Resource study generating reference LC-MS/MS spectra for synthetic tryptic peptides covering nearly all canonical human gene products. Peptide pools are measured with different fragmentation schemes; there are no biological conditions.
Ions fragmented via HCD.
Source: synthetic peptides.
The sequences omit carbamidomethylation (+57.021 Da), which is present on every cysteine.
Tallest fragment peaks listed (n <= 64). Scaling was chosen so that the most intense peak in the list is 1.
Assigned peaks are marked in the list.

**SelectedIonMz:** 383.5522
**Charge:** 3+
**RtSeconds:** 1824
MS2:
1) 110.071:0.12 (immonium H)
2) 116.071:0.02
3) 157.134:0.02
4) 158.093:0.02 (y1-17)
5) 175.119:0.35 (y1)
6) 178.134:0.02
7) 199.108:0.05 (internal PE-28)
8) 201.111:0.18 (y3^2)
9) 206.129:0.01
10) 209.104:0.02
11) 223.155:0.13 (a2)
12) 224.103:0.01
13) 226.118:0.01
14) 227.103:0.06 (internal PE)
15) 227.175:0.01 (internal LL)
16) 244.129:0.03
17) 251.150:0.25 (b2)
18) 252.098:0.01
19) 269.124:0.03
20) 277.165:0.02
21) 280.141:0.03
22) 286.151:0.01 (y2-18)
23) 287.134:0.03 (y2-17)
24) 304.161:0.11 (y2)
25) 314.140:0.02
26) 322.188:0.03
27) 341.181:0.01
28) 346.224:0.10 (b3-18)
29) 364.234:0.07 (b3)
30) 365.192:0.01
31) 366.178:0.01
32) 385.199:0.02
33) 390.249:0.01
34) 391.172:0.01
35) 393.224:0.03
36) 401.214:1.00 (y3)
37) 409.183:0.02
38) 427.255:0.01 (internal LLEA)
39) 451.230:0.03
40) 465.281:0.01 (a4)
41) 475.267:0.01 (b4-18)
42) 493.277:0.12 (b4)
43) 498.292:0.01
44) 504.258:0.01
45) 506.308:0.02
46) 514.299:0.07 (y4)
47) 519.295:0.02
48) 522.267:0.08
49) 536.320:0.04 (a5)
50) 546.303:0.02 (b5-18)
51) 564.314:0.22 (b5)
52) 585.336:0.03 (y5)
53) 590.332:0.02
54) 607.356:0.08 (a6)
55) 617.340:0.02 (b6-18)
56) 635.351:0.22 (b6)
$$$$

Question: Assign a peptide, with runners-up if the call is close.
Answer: HLLEAAIPER
Conf.: secure, 99%

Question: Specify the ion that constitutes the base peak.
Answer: What appears at m/z 401.214 is y3, namely the last 3 residues (PER), charge 1+.

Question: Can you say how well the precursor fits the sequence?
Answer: The theoretical m/z is 383.5523, which gives an error of -0.2 ppm.

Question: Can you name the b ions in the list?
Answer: b2, b3, b4, b5 and b6.

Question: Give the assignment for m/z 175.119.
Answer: m/z: 175.119 | Ion: y1 | Description: the last residue (R), charge 1+